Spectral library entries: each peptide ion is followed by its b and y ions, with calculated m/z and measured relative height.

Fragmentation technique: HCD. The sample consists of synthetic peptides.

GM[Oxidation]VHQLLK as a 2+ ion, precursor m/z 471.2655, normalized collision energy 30
147.113 100 y1
205.064 32 b2
260.197 21 y2
319.703 9 y5^2
369.237 12 y6^2
441.191 15 b4
501.340 14 y4
638.398 42 y5
682.334 35 b6
737.467 33 y6
795.418 11 b7

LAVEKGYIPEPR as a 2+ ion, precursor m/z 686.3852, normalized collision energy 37
175.119 9 y1
185.128 43 b2
272.172 79 y2
284.197 14 b3
401.214 1 y3
413.239 5 b4
480.269 11 y8^2
498.267 47 y4
541.334 1 b5
544.790 3 y9^2
594.325 4 y10^2
598.356 5 b6
611.351 16 y5
629.843 4 y11^2
761.419 5 b7
774.414 17 y6
831.436 100 y7
874.503 3 b8
959.531 40 y8
1088.573 29 y9
1187.642 9 y10
1258.679 2 y11

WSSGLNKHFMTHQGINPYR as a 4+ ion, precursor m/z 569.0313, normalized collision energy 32
175.119 39 y1
274.119 12 b2
338.182 6 y2
435.235 53 y3
455.224 7 y11^3
476.228 7 b12^3
492.754 21 y8^2
500.910 8 y12^3
531.256 8 b5
543.278 11 y9^2
549.278 65 y4
608.798 13 y10^2
619.318 18 y15^3
638.325 16 y16^3
645.308 7 b11^2
662.362 26 y5
667.336 41 y17^3
682.332 24 y11^2
696.346 61 y18^3
700.335 20 b18^3
719.383 100 y6
750.862 43 y12^2
814.909 10 y13^2
847.442 45 y7
871.931 13 y14^2
984.501 12 y8
1085.549 10 y9

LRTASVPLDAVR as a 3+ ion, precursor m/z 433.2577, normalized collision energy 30
175.119 16 y1
265.158 2 b5^2
270.192 2 b2
274.187 4 y2
314.692 1 b6^2
335.698 81 y6^2
345.224 35 y3
363.219 2 b7^2
371.240 2 b3
442.277 4 b4
460.251 100 y4
529.309 81 b5
573.336 73 y5
628.378 90 b6
670.388 87 y6